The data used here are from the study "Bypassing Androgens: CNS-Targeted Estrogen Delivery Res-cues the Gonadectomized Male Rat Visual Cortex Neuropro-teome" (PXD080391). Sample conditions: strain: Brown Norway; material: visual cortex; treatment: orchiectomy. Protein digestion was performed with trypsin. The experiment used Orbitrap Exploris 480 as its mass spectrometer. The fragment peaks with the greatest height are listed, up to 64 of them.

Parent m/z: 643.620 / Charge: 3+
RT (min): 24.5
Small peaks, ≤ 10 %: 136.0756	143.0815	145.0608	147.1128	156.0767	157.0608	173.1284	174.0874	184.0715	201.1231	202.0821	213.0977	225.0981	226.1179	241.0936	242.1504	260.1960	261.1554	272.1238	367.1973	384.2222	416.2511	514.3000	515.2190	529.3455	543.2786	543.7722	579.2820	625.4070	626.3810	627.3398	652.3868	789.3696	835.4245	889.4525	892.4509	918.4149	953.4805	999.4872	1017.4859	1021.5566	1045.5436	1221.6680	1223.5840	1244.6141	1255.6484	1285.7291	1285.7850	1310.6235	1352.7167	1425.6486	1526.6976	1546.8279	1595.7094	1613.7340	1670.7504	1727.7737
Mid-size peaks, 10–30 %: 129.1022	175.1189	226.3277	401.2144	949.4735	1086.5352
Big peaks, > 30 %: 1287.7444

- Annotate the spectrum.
  - immonium Y, 136.0756
- a3, 174.0874
- y1, 175.1189
- b3-H2O, 184.0715
- b3, 202.0821
- b4-H2O, 241.0936
- y3, 401.2144
- y4, 514.3000
- y10(2+), 543.7722
- y7, 835.4245
- y8, 892.4509
- y9, 949.4735
- y10, 1086.5352
- y11, 1223.5840
- y12, 1310.6235
- y13, 1425.6486
- y14, 1526.6976
- y15-H2O, 1595.7094
- y15, 1613.7340
- y16, 1670.7504
- y17, 1727.7737

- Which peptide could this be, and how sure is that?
  GGSGGSTDSHHGGASYIPER
Confidence: almost certain
Runners-up: nothing close

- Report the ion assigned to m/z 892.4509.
  The ion at m/z 892.4509 is y8, corresponding to the last 8 residues (GASYIPER), charge 1+.

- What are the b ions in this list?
  b3.

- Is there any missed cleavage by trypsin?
  The peptide contains none.